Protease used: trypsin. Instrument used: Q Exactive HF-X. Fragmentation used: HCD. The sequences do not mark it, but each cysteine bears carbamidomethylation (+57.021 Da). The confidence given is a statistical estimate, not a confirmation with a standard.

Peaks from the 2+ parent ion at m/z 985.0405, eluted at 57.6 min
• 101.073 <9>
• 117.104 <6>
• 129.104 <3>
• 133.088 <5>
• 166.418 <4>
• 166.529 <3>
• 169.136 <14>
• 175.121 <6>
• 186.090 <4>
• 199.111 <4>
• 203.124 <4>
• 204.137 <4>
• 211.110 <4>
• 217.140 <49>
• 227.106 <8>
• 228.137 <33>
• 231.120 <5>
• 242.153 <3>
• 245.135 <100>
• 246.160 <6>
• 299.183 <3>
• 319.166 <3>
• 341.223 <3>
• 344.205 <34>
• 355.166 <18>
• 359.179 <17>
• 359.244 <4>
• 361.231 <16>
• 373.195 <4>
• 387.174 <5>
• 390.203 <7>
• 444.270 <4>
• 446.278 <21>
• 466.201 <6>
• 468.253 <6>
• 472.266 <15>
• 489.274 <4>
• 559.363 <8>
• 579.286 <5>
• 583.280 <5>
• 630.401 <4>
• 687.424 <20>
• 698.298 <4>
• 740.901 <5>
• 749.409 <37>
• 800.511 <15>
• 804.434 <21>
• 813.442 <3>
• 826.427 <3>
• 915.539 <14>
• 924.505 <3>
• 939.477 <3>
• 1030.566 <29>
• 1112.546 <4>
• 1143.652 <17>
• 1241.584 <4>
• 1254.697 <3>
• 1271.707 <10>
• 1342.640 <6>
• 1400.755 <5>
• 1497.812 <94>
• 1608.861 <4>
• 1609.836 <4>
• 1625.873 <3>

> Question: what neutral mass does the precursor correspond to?
(m/z − 1.00728) × 2 = 1968.066 Da.

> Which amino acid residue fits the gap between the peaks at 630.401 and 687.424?
Between the peaks lies a gap of 57.023, matching glycine (G), for which the residue mass is 57.021.

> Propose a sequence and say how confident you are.
IMVQPEQIDDLGAISLAR [99%]

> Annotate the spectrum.
101.07,imm Q
175.12,y1
199.11,int PE-28
203.12,int MV-28
217.14,a2
227.11,int PE
228.14,int VQ
231.12,int MV
242.15,int QI
245.14,b2
246.16,y2
344.21,b3
355.17,int QPE
359.18,int MVQ
359.24,y3
444.27,a4
446.28,y4
468.25,int PEQI
472.27,b4
559.36,y5
583.28,int PEQID
630.40,y6
687.42,y7
740.90,y14-17(2+)
749.41,y14(2+)
800.51,y8
804.43,y15-18(2+)
813.44,y15(2+)
826.43,b7
915.54,y9
1030.57,y10
1143.65,y11
1254.70,y12-17
1271.71,y12
1400.76,y13
1497.81,y14
1625.87,y15

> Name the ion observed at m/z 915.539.
m/z 915.539 represents y9, namely the last 9 residues (DLGAISLAR), charge 1+.